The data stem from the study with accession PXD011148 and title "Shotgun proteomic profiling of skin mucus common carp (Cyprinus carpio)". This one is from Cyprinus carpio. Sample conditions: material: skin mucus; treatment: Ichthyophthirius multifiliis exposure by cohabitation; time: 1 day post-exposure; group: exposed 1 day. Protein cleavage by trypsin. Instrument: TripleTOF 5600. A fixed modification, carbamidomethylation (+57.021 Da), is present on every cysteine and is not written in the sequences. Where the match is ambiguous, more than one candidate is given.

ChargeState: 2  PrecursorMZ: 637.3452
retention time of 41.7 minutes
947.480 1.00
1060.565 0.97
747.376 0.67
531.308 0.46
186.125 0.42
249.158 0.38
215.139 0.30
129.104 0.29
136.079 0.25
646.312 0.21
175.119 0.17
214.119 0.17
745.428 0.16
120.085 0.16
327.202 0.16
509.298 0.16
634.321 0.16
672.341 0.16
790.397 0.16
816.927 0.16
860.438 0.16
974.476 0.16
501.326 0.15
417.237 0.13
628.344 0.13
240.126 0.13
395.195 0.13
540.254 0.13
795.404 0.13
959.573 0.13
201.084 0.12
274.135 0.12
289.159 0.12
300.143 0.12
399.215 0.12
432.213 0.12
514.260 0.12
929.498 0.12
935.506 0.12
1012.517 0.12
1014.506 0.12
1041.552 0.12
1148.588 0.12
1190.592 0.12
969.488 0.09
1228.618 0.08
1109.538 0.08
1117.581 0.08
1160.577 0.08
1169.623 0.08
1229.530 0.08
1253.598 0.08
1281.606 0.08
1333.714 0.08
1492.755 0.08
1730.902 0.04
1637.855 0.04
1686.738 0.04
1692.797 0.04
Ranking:
1. NVLSLTDQVER, probability 0.90
PTMs: none
Calculated mass: 1272.6674 Da
Precursor error: +6.6 ppm
Bonds covered: 6 of 10
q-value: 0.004
Explained peaks:
ion	m/z
y1	175.12
a2	186.13
b2	214.12
b3	327.20
y4-NH3	514.26
precursor-H2O++	628.34
y5	646.31
y6	747.38
y7	860.44
y8	947.48
y9	1060.57